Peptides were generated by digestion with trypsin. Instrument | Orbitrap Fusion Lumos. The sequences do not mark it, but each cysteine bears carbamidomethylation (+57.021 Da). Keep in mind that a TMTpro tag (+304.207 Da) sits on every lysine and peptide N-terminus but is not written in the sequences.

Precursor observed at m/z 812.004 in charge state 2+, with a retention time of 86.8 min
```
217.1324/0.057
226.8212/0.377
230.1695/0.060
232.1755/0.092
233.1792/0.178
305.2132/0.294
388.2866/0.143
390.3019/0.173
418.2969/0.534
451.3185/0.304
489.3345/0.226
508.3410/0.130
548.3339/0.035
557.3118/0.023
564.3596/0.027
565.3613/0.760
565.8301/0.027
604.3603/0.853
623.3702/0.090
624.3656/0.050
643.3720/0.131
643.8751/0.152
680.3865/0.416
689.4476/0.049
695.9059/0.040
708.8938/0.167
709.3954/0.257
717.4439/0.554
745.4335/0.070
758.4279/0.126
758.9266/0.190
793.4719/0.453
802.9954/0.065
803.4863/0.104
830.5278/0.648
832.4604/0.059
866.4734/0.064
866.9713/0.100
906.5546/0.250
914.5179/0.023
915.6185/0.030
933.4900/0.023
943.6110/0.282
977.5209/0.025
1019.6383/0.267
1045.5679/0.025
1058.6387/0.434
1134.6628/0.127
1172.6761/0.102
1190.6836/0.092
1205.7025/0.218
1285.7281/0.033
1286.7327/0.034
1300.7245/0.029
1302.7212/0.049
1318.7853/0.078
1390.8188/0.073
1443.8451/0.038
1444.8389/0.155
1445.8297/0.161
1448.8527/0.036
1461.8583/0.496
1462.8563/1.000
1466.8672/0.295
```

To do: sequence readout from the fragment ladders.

The precursor has m/z 812.004 and charge 2+, which gives a neutral mass of 1621.993 Da.

y ions: C-terminus first, starting mass water plus a proton (19.018):
y1 451.3185: +432.3007 = K(+304.21)
y2 565.3613: +114.0428 = N
y3 680.3865: +115.0252 = D
y4 793.4719: +113.0854 = L/I
y5 906.5546: +113.0827 = L/I
y6 1019.6383: +113.0837 = L/I
y7 1134.6628: +115.0245 = D
y8 1205.7025: +71.0397 = A
Last y ion to whole peptide (MH+): 417.30 = L/I with the terminal +304.21

b ions, from the N-terminus, starting at a proton (1.007):
b1 418.2969: +417.2896 = L/I with the terminal +304.21
b2 489.3345: +71.0376 = A
b3 604.3603: +115.0258 = D
b4 717.4439: +113.0836 = L/I
b5 830.5278: +113.0839 = L/I
b6 943.6110: +113.0832 = L/I
b7 1058.6387: +115.0277 = D
b8 1172.6761: +114.0374 = N
What remains between the final b ion and the whole peptide (MH+, less water)? 432.31 = K(+304.21)

LADLLLDNK is the matched peptide, and its calculated mass is 1621.990 Da. The mass differences alone cannot distinguish L from I.

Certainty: 0.99
Peak labels:
mz,ion
604.36,b3
565.36,y2
830.53,b5
717.44,b4
418.30,b1
793.47,y4
1058.64,b7
680.39,y3
451.32,y1
305.21,cleaved tag
943.61,b6
1019.64,y6
906.55,y5
489.33,b2
1205.70,y8
390.30,a1
1134.66,y7
803.49,precursor-NH3++
1172.68,b8
803.00,precursor-H2O++
689.45,a4
548.33,y2-NH3
915.62,a6